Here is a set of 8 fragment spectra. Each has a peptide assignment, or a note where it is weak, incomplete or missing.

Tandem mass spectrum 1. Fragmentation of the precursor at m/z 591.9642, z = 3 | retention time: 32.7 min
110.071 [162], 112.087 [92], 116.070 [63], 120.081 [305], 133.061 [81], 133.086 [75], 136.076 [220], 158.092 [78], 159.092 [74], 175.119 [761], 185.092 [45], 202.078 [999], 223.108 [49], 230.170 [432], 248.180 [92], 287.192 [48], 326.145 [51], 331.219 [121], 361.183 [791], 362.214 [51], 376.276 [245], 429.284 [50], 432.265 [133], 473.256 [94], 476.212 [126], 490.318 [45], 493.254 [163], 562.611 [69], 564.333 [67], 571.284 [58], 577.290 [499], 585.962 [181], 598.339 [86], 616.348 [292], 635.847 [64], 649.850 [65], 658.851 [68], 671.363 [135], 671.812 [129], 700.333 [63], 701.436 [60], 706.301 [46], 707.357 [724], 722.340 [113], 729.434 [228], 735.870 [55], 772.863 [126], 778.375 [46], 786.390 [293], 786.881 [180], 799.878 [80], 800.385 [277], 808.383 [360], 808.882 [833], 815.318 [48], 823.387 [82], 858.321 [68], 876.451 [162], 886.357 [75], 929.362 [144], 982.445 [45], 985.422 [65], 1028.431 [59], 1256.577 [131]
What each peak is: y1 175.119; y3 361.183; y4 476.212; y12²⁺ 671.812; y13²⁺ 722.340; b1 331.219; b2 432.265; b4 616.348; b5 729.434; y1-NH3 158.092; y7-NH3 858.321; y8-NH3 929.362; y9-NH3 1028.431; b4-H2O 598.339; a5 701.436; prec-H2O³⁺ 585.962; imm. R-NH3 112.087; imm. F 120.081; cleaved tag 230.170
Interpretation: [TMT6plex]-TTPSIVAFTEDGER with a sodium ion in place of a proton (+21.982 Da); the site is not settled
Estimated probability: 90%

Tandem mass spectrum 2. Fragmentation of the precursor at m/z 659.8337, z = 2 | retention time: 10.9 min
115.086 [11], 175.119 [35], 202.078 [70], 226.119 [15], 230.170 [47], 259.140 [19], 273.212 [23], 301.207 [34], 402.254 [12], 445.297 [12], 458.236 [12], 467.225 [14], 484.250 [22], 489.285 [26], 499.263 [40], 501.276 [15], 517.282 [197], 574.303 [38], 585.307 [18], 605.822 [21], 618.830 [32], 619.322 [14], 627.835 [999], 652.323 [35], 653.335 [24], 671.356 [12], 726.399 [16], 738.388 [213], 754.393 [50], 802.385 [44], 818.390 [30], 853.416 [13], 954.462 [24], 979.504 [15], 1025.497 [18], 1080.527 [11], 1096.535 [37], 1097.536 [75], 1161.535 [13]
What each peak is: y1 175.119; y4 501.276; y7 802.385; b1 301.207; b2 402.254; b3 517.282; b4 574.303; b5 671.356; b6 818.390; y2-NH3 259.140; y4-NH3 484.250; y7-CH4SO 738.388; y8-CH4SO 853.416; y9-CH4SO 954.462; b6-CH4SO 754.393; b8-CH4SO 979.504; b8-H2O 1025.497; a1 273.212; a3 489.285; prec-CH4SO²⁺ 627.835; cleaved tag 230.170
Interpretation: [TMT6plex]-ATDGPM[Oxidation]PQTR
Estimated probability: 99%

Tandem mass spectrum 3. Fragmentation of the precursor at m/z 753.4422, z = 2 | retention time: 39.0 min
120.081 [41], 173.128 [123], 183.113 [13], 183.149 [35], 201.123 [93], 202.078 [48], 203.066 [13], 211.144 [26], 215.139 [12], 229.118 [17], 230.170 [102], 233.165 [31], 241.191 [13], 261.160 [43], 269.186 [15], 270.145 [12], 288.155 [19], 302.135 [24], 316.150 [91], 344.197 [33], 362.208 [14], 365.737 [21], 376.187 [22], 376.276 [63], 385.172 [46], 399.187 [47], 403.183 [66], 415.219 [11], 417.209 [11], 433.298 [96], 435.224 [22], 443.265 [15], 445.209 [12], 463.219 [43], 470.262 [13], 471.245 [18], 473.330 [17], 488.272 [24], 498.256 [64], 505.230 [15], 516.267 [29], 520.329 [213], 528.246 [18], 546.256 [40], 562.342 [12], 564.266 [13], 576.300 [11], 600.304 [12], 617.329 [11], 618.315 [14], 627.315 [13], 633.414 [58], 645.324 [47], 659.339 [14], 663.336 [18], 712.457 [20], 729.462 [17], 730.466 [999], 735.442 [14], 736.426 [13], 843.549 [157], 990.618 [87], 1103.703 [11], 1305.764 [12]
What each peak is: y1 376.276; y2 433.298; y3 520.329; y4 633.414; y5 730.466; y6 843.549; y7 990.618; y8 1103.703; y10 1305.764; b2 201.123; b3 288.155; b4 403.183; b5 516.267; b6 663.336; y5-H2O 712.457; b2-H2O 183.113; b3-H2O 270.145; b4-H2O 385.172; b5-H2O 498.256; b6-H2O 645.324; a2 173.128; a5 488.272; LP-CO internal 183.149; SD internal 203.066; LP internal 211.144; DL internal 229.118; LF-CO internal 233.165; LF internal 261.160; VSD internal 302.135; SDL internal 316.150; DLF internal 376.187; VSDL internal 415.219; SDLF internal 463.219; imm. F 120.081; cleaved tag 230.170
Interpretation: TVSDLFLPISGK[TMT6plex]
Estimated probability: 99%

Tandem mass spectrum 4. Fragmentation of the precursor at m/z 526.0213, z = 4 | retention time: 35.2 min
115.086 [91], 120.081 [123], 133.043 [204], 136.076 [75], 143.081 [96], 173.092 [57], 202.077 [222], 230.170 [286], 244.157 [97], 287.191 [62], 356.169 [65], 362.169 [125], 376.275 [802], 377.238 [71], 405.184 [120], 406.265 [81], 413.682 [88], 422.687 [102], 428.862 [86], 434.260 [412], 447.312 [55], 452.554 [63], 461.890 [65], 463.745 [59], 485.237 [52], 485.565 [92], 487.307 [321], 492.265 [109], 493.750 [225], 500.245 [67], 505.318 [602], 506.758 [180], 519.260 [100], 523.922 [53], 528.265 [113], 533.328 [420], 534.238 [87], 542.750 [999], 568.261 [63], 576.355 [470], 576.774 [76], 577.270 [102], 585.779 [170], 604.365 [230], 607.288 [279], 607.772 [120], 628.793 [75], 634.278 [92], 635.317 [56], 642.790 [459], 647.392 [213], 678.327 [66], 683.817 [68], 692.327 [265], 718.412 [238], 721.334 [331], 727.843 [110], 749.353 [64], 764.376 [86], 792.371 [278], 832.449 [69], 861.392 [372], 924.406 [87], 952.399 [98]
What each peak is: no ion series assigned
Interpretation: no confident match

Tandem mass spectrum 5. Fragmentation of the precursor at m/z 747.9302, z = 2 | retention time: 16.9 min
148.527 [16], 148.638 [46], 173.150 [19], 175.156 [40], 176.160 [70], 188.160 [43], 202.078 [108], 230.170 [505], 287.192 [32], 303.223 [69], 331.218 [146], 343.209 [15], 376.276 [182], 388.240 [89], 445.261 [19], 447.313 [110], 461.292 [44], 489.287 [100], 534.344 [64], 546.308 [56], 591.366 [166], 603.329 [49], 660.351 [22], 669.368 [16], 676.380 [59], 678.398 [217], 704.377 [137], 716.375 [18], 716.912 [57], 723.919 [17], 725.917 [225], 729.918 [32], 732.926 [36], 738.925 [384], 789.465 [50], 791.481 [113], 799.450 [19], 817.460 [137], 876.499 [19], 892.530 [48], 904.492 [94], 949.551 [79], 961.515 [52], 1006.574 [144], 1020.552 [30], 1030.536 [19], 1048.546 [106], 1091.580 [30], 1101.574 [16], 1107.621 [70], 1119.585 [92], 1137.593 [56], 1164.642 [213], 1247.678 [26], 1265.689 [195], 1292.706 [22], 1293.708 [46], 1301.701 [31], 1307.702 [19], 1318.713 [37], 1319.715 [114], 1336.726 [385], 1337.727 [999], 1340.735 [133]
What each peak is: y1 376.276; y2 447.313; y3 534.344; y4 591.366; y5 678.398; y6 791.481; y7 892.530; y8 949.551; y9 1006.574; y10 1107.621; y11 1164.642; b1 331.218; b2 388.240; b3 489.287; b4 546.308; b5 603.329; b6 704.377; b7 817.460; b8 904.492; b9 961.515; b10 1048.546; b11 1119.585; b7-H2O 799.450; b10-H2O 1030.536; b11-H2O 1101.574; a1 303.223; a3 461.292; a6 676.380; a7 789.465; a8 876.499; a10 1020.552; prec-H2O²⁺ 738.925; cleaved tag 230.170
Interpretation: [TMT6plex]-TGTGGTLSGSAK[TMT6plex]
Estimated probability: 99%

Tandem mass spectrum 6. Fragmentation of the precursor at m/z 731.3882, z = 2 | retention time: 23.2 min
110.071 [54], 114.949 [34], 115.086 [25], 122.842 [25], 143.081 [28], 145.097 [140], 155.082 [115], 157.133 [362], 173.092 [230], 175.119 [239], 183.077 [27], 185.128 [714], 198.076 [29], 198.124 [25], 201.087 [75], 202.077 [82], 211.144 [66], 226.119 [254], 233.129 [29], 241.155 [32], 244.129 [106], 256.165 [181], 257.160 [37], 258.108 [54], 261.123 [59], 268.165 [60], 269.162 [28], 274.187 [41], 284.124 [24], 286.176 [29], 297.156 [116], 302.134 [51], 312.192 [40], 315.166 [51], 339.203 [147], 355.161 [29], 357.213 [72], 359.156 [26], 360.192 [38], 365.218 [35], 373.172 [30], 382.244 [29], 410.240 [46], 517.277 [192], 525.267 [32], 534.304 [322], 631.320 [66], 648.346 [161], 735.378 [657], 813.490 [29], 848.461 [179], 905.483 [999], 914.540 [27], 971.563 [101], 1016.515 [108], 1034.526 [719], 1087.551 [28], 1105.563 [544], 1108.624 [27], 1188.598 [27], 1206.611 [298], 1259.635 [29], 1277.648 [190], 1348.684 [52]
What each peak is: y1 175.119; y2 274.187; y4 534.304; y5 648.346; y6 735.378; y7 848.461; y8 905.483; y9 1034.526; y10 1105.563; y11 1206.611; y12 1277.648; y13 1348.684; b2 185.128; b3 256.165; b4 357.213; b12 1188.598; y2-NH3 257.160; y4-NH3 517.277; y5-NH3 631.320; y9-H2O 1016.515; y10-H2O 1087.551; y12-H2O 1259.635; b4-H2O 339.203; b5-H2O 410.240; a2 157.133; AA-CO internal 115.086; AA internal 143.081; AT-CO internal 145.097; AT-H2O internal 155.082; AT internal 173.092; AE-H2O internal 183.077; AE internal 201.087; AAT-H2O internal 226.119; PY-CO internal 233.129; AAT internal 244.129; AEG internal 258.108; PY internal 261.123; TAE-H2O internal 284.124; ISN-H2O internal 297.156; TAE internal 302.134; ISN internal 315.166; TAEG internal 359.156; PYV internal 360.192; ATAE internal 373.172
Interpretation: LAATAEGISNPYVR
Estimated probability: 99%

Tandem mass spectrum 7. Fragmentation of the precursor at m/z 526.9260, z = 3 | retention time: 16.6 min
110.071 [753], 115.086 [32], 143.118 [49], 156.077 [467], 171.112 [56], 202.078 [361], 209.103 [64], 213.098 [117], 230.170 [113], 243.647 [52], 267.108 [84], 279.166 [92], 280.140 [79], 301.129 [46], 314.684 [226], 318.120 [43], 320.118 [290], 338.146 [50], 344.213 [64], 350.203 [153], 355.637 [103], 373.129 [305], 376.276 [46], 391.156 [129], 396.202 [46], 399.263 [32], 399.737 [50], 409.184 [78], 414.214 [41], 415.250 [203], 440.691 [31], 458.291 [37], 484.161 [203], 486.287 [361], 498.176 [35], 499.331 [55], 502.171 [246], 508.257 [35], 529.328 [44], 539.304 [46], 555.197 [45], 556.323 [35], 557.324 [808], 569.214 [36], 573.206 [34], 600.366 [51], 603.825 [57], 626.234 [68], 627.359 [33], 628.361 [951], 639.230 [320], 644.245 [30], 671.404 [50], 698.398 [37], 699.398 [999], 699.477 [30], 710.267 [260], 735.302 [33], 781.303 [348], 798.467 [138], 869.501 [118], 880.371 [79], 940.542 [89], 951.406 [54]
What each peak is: y1 156.077; y2 213.098; y3 373.129; y4 502.171; y5 639.230; y5²⁺ 320.118; y6 710.267; y6²⁺ 355.637; y7 781.303; y7²⁺ 391.156; y8 880.371; y8²⁺ 440.691; y9 951.406; b1 344.213; b2 415.250; b3 486.287; b4 557.324; b5 628.361; b6 699.398; b7 798.467; b8 869.501; b9 940.542; b10²⁺ 539.304; b11²⁺ 603.825; y4-H2O 484.161; a3 458.291; a4 529.328; a5 600.366; a6 671.404; AV-CO internal 143.118; AV internal 171.112; AH internal 209.103; HE internal 267.108; AAH internal 280.140; AHE internal 338.146; AAHE internal 409.184; AHEC[Carbamidomethyl] internal 498.176; imm. H 110.071; cleaved tag 230.170
Interpretation: [TMT6plex]-NAAAAAVAAHEC[Carbamidomethyl]GH
Estimated probability: 99%

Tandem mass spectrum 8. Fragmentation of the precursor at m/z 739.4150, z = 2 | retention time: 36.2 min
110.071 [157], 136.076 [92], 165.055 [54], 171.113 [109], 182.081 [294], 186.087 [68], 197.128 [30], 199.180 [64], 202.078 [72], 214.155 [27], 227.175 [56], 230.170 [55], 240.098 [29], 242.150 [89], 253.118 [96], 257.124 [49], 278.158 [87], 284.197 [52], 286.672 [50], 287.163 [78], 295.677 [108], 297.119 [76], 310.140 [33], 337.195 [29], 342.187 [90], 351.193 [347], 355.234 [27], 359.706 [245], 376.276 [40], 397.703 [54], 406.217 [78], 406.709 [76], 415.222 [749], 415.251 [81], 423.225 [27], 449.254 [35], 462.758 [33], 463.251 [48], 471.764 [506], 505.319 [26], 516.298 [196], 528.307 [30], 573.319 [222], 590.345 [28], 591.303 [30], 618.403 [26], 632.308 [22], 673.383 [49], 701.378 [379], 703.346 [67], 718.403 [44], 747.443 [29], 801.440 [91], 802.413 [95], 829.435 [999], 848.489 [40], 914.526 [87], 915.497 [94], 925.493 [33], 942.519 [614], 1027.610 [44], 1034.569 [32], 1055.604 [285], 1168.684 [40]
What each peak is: y1 182.081; y2 253.118; y3 310.140; y4 423.225; b2 415.251; b3 516.298; b4 573.319; b5 701.378; b6 829.435; b7 942.519; b8 1055.604; b9 1168.684; b7-NH3 925.493; a5 673.383; a6 801.440; a7 914.526; a8 1027.610; LG internal 171.113; GQ internal 186.087; LL-CO internal 199.180; QL-CO internal 214.155; LL internal 227.175; QL internal 242.150; QQ internal 257.124; LLG internal 284.197; QLL internal 355.234; imm. Y 136.076; cleaved tag 230.170
Interpretation: [TMT6plex]-GQTGQQLLLGAY
Estimated probability: 99%

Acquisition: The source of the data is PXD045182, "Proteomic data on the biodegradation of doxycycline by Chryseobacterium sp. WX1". The analysed material came from Chryseobacterium sp. P567. The protein sample was treated with trypsin for digestion. The instrument in this experiment was Orbitrap Exploris 480; ions were fragmented by HCD.